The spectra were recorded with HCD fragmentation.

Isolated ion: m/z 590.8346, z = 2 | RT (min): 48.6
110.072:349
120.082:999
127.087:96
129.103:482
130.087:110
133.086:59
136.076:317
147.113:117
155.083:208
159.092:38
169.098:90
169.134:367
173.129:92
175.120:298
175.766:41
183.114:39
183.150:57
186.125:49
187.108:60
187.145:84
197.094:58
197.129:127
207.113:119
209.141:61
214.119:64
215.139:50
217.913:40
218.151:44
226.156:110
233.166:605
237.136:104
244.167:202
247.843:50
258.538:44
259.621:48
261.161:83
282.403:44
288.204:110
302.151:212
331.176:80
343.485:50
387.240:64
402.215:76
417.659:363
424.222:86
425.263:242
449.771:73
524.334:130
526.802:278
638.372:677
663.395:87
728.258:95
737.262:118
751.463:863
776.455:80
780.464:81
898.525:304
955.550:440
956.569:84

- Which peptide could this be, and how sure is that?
  AGPGFINVHLR
Confidence: 99%

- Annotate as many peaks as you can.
  175.120 y1+
288.204 y2+
425.263 y3+
524.334 y4+
638.372 y5+
751.463 y6+
898.525 y7+
449.771 y7++
955.550 y8+
526.802 y9++
127.087 int GP-CO
155.083 int GP
186.125 int NV-CO
209.141 int VH-CO
214.119 int NV
233.166 int FI-CO
237.136 int VH
261.161 int FI
302.151 int PGF
110.072 Imm-H
120.082 Imm-F

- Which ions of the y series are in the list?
  y1, y2, y3, y4, y5, y6, y7, y8 and y9.